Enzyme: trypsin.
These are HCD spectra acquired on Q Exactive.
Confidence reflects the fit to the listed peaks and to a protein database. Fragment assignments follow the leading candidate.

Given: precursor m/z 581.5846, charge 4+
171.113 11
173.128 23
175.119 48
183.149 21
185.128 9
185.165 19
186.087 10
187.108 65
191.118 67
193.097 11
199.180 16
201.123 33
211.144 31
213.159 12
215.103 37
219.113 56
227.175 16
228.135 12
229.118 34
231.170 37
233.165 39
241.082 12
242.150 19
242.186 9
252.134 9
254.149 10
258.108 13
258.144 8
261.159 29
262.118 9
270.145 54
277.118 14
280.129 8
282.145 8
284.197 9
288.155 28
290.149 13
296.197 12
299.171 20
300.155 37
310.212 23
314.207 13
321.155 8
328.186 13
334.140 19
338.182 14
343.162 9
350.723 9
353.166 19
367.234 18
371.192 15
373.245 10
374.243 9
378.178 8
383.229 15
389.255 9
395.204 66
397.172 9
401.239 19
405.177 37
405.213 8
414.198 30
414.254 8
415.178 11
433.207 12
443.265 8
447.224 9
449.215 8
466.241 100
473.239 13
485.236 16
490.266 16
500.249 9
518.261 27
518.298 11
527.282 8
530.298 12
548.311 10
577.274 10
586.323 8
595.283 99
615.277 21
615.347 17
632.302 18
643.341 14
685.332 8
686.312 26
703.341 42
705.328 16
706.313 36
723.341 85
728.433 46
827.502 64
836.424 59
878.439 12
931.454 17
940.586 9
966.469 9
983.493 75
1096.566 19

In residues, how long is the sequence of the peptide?
The peptide is 20 residues long.

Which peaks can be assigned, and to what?
y1 175.12, y2 338.18, y3 395.20, y4 466.24, y5 595.28, y6 723.34, y7 836.42, y8 983.49, b2 242.19, b3 389.26, b4 518.30, b5 615.35, b6 728.43, b7 827.50, b7^2+ 414.25, b8 940.59, y2-NH3 321.16, y3-NH3 378.18, y4-NH3 449.22, y5-H2O 577.27, y6-H2O 705.33, y6-NH3 706.31, y6-H2O^2+ 353.17, y8-NH3 966.47, b5-H2O^2+ 299.17, EAG internal 258.11, ISS-H2O internal 270.15, ISS internal 288.16, SLL-H2O internal 296.20, PLV internal 310.21, SLL internal 314.21, LQE internal 371.19, LLF internal 374.24, ISSL internal 401.24, KFE internal 405.21, FLQE internal 518.26

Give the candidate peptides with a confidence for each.
LKFEPLVISSLLFLQEAGYR
Conf.: 99%

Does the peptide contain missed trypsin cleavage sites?
The peptide has 1, after K2.

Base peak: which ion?
The annotation at m/z 466.241 is y4, which stands for the last 4 residues (AGYR), charge 1+.

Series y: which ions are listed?
y1, y2, y3, y4, y5, y6, y7 and y8.